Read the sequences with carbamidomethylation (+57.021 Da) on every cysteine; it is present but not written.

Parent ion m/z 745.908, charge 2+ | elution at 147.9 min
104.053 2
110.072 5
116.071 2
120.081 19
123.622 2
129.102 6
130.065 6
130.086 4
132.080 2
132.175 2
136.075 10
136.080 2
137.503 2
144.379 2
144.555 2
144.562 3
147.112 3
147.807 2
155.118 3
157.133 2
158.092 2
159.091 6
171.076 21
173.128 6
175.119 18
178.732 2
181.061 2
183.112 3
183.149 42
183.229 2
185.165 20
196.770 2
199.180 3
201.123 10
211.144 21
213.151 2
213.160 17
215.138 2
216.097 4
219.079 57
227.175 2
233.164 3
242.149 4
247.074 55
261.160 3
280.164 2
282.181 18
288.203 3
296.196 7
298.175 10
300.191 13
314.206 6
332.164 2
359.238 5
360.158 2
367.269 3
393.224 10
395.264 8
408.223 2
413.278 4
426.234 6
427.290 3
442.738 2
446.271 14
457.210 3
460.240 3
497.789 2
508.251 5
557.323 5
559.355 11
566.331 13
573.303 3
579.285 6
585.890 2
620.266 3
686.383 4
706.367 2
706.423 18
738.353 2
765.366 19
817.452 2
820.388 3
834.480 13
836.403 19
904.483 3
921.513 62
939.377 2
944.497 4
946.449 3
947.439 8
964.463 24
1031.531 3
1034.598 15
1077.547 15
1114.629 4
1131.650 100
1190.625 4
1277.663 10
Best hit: DMIPLSQFISALR
Conf.: 99%
Mods: none; Theoretical neutral mass: 1489.7963 Da; Matched intensity: 60%; Backbone bonds with an ion: 11 of 12; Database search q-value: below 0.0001; Protein: glutaminase (LOC127376777, A0A8C4INE8); Protein's organism: Dicentrarchus labrax; Measured neutral mass: 1489.801 Da; Order not shown by the fragments: D1-M2
Fragment matches: imm(M) (104.053), imm(F) (120.081), y1-NH3 (158.092), internal LS-CO (173.128), y1 (175.119), internal LS-H2O (183.112), internal IP-CO (183.149), internal LS (201.123), internal IP (211.144), internal SQ (216.097), a2 (219.079), internal FI-CO (233.164), b2 (247.074), internal FI (261.160), internal PLS-H2O (280.164), y2 (288.203), internal PLS (298.175), a3 (332.164), y3 (359.238), b3 (360.158), internal PLSQ (426.234), y4 (446.271), b4 (457.210), y10-H2O^2 (557.323), y5 (559.355), y10^2 (566.331), internal PLSQF (573.303), internal PLSQFI (686.383), y6 (706.423), y7-NH3 (817.452), y7 (834.480), y8-NH3 (904.483), y8 (921.513), y9 (1034.598), y10-NH3 (1114.629), y10 (1131.650)

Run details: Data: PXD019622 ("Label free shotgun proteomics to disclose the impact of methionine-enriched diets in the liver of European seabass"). Species of origin: Dicentrarchus labrax. Enzyme: trypsin. Instrument of acquisition: Q Exactive.